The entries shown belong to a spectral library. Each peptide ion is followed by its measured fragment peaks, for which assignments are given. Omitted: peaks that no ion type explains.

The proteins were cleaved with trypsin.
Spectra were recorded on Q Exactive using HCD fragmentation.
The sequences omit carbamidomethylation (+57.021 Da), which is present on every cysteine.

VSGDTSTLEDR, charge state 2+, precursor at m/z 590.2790
```
84.05:17 imm. E-H2O
86.10:100 imm. L/I
102.06:26 imm. E
159.11:29 a2
175.12:31 y1
187.11:26 b2
226.12:19 b3-H2O
532.27:10 y4
633.32:11 y5
720.35:17 y6
821.40:21 y7
993.44:36 y9
1080.48:34 y10
```
How sure: confident

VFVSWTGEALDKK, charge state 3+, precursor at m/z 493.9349
```
102.06:3 imm. E
120.08:100 imm. F
129.10:14 y1-H2O
130.09:3 y1-NH3
147.11:6 y1
159.09:22 imm. W
187.11:7 y3-NH3 2+
219.15:69 a2
244.13:6 int(DK)
246.12:11 int(SW-CO)
247.14:31 b2
257.20:2 y2-H2O
258.11:4 int(GEA)
274.12:11 int(SW)
275.21:16 y2
288.13:2 int(WT)
334.18:3 int(FVS)
390.24:5 y3
431.24:4 y8 2+
503.32:4 y4
515.77:6 y9-NH3 2+
524.28:12 y9 2+
558.79:5 y10-H2O 2+
567.79:19 y10 2+
574.36:10 y5
608.32:2 y11-H2O 2+
617.33:13 y11 2+
690.86:6 y12 2+
843.45:3 y8-H2O
861.47:34 y8
1047.55:8 y9
1134.58:15 y10
```
How sure: confident

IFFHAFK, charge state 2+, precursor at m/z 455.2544
```
84.08:7 imm. K-NH3
86.10:100 imm. L/I
110.07:8 imm. H
120.08:32 imm. F
129.10:7 y1-H2O
130.09:5 y1-NH3
147.11:8 y1
209.10:5 int(HA)
233.16:22 a2
257.14:2 int(FH-CO)
261.16:6 b2
285.14:6 int(FH)
294.18:3 y2
325.18:3 y5 2+
356.17:11 int(FHA)
365.22:7 y3
398.71:5 y6 2+
432.20:6 int(FFH)
502.28:8 y4
503.24:8 int(FFHA)
649.35:19 y5
796.41:14 y6
```
How sure: confident